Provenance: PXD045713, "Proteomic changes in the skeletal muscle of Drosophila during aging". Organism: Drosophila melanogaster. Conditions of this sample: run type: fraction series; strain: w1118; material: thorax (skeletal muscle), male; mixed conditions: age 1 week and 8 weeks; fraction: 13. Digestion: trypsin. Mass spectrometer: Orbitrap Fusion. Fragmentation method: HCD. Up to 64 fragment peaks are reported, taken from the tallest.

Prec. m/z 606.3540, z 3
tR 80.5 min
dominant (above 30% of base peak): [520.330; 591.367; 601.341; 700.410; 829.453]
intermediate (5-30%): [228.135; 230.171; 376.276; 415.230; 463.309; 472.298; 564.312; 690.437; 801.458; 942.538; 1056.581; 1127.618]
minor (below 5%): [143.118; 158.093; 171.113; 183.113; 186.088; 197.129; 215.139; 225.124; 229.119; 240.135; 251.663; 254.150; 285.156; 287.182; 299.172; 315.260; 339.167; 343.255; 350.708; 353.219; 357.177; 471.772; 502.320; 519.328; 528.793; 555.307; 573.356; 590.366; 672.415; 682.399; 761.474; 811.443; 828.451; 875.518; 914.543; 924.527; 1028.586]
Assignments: y1 +K(tmt) at 376.276; y2 +S at 463.309; y3 +G at 520.330; y4 +A at 591.367; y5 +V at 690.437; y6 +A at 761.474; y7 +N at 875.518; b1 +(tmt)-L at 343.255; b2 +E at 472.298; b3 +E at 601.341; b4 +V at 700.410; b5 +E at 829.453; b6 +L at 942.538; b7 +N at 1056.581; b8 +A at 1127.618; y3-H2O at 502.320; y3-H2O^2 at 251.663; y4-H2O at 573.356; y4-H2O^2 at 287.182; b4-H2O at 682.399; b5-H2O at 811.443; b6-H2O at 924.527; a1 at 315.260; a4 at 672.415; a5 at 801.458; a6 at 914.543; a7 at 1028.586; internal AV-CO at 143.118; internal NA-CO at 158.093; internal AV at 171.113; internal NA at 186.088; internal LN at 228.135; internal EV at 229.119; internal NAV at 285.156; internal LNA at 299.172; internal ELN-H2O at 339.167; internal ELN at 357.177; cleaved tag at 230.171
First choice: (tmt)-LEEVELNAVAGSK(tmt)
Probability correct: 0.99
Runners-up: none close
Mods: a TMT 6/10/11-plex tag on the N-terminus and a TMT 6/10/11-plex tag on K13
Monoisotopic mass: 1816.0348 Da
Precursor error: +3.0 ppm
Backbone bonds with an ion: 12 of 12
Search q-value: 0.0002
Protein's organism: Drosophila melanogaster
Neutral mass: 1816.040 Da
Order not fixed by the main ion series: none